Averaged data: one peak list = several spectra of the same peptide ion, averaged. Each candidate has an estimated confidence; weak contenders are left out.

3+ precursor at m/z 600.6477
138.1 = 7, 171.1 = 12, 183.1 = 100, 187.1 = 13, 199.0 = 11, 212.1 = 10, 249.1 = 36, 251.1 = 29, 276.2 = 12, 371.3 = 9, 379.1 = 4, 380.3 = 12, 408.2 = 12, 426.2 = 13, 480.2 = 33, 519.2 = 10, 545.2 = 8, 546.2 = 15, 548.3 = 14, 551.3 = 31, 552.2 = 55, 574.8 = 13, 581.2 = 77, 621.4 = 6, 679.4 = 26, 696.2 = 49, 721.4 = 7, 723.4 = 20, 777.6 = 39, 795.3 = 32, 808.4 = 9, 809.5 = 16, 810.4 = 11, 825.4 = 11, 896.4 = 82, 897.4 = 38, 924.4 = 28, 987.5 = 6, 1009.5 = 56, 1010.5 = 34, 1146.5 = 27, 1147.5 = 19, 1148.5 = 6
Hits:
#1 EVQSPIHLTVDTGFTR, 99%
PTMs: none; Bond coverage: 9 of 15; Order not shown by the fragments: E1-I6, T15-R16
Annotated peaks: 896.4 -> y_8, 581.2 -> y_5, 1009.5 -> y_9, 696.2 -> y_6, 897.4 -> y_8 iso1, 1010.5 -> y_9 iso1, 480.2 -> y_4, 795.3 -> y_7, 1146.5 -> y_10, 1147.5 -> y_10 iso1, 426.2 -> b_4-H2O, 276.2 -> y_2, 212.1 -> y_3++, 621.4 -> y_11-H2O++, 987.5 -> b_9-H2O

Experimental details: The sample was sourced from Zea mays. The peptide ions were fragmented by HCD. Fragment m/z values are accurate only to about 0.5.